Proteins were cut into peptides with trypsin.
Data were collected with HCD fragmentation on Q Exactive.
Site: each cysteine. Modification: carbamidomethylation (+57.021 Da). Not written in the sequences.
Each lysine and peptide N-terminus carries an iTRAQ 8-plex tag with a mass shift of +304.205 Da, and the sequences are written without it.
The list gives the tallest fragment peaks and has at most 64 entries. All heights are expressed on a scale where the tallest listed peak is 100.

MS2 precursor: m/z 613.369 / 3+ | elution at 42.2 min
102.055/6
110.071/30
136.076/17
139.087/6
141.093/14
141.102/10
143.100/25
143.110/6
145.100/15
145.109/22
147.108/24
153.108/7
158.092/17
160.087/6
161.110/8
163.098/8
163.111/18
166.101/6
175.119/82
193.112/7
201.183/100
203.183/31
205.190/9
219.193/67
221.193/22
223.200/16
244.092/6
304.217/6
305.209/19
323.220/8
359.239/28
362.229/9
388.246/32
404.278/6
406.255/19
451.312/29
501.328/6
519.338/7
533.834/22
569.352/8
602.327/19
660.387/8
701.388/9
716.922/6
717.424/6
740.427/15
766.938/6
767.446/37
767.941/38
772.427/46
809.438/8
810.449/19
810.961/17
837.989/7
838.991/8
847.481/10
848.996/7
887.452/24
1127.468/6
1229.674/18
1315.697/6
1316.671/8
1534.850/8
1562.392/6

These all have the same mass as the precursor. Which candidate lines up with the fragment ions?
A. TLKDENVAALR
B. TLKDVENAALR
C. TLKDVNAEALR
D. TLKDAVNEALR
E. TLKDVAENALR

Chosen: D (TLKDAVNEALR).

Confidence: 0.99
Marked peaks:
ion	m/z
imm E	102.06
y1-NH3	158.09
y1	175.12
whole tag	305.21
y3	359.24
b1	406.26
b2-H2O	501.33
b2	519.34
b4(2+)	533.83
b5(2+)	569.35
y5	602.33
y9(2+)	660.39
y6	701.39
y10(2+)	716.92
y10(2+)+i	717.42
b8(2+)	740.43
b9-H2O(2+)	766.94
b9-NH3(2+)	767.45
b9-NH3(2+)+i	767.94
y7	772.43
y8	887.45